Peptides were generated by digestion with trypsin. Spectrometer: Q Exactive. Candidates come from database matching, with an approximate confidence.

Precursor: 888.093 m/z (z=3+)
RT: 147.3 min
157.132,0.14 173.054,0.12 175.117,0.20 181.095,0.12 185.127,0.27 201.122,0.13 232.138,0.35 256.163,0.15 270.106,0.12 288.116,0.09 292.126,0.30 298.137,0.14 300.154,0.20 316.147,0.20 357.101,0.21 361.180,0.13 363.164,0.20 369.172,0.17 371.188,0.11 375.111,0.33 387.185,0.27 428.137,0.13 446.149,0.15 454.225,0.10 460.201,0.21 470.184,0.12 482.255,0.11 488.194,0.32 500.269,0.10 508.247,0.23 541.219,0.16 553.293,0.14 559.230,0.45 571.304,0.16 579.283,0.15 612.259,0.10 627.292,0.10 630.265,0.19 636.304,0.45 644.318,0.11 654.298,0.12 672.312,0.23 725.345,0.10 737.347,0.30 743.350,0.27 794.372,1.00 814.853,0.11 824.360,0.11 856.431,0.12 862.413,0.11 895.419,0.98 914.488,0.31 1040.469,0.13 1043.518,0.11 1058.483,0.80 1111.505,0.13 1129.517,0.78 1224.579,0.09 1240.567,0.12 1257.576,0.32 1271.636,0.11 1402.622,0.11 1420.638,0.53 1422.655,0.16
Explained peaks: y1 at 175.117 | y2 at 232.138 | y3 at 361.180 | y3^2 at 181.095 | y4 at 508.247 | y5 at 579.283 | y6 at 636.304 | y7 at 737.347 | y8 at 794.372 | y9 at 895.419 | y10 at 1058.483 | y11 at 1129.517 | y12 at 1257.576 | y13 at 1420.638 | b2 at 173.054 | b4 at 375.111 | b5 at 488.194 | b6 at 559.230 | b7 at 672.312 | b8 at 743.350 | b9 at 856.431 | y10-H2O at 1040.469 | y11-H2O at 1111.505 | y13-H2O at 1402.622 | b4-H2O at 357.101 | b5-H2O at 470.184 | b6-H2O at 541.219 | b7-H2O at 654.298 | b8-H2O at 725.345 | a5 at 460.201 | a7 at 644.318 | int IA-CO at 157.132 | int IA at 185.127 | int TV at 201.122 | int AIA at 256.163 | int ADT-H2O at 270.106 | int ADT at 288.116 | int YQ at 292.126 | int SDI-H2O at 298.137 | int DIA at 300.154 | int SDI at 316.147 | int YQA at 363.164 | int ALAD at 371.188 | int SDIA at 387.185
ID: GDSDIAIALADTVYQAYTGTGAFEGR (prob. 99%)
Modifications: none | Molecular formula: C116H176N30O42 | Theoretical neutral mass: 2661.2558 Da | Explained intensity: 82% | Bond coverage: 20 of 25 | Precursor neutral mass: 2661.257 Da